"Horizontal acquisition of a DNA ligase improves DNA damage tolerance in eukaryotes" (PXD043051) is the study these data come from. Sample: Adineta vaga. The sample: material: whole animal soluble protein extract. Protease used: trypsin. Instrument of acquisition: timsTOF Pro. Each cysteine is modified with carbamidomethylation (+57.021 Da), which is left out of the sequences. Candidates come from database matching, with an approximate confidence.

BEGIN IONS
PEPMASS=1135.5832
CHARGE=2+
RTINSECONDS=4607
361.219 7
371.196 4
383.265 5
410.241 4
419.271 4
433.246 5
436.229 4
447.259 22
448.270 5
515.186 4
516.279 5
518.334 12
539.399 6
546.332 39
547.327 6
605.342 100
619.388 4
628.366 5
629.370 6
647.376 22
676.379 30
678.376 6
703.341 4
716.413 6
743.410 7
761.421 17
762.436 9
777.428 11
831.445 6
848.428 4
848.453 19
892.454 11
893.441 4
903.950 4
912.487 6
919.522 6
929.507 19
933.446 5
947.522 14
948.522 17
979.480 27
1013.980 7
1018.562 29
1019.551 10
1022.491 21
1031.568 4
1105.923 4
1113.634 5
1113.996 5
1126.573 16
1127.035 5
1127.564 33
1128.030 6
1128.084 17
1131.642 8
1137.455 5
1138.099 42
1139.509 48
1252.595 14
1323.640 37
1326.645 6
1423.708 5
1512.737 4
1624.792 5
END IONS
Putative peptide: LIYGVTNSVALCSN(+0.98)TAPFSVR [very strong]
Modifications: deamidation on N14
Error: +4.7 ppm
Matched intensity: 67%
Cleavages seen: 15 of 20
Source protein: Elongator complex protein 2 (XAT740_LOCUS35230, A0A815MPF9)
Location: 34-54
Neutral mass: 2269.152 Da
Fragment matches: y5 (605.342); y10 (1139.509); b5 (546.332); y12 (1323.640); y6 (676.379); b10 (1018.562); y9 (979.480); b4 (447.259); b6 (647.376); y19(2+) (1022.491); b8 (848.453); b9-H2O (929.507); b7 (761.421); prec-H2O(2+) (1126.573); y11 (1252.595); b9 (947.522); a5 (518.334); y8 (892.454); y7 (777.428); b11 (1131.642); b7-H2O (743.410); y3 (361.219); y19-NH3(2+) (1013.980); a9 (919.522); b6-H2O (629.370); int. IYGV (433.246); b11-H2O (1113.634); y13-NH3(2+) (703.341)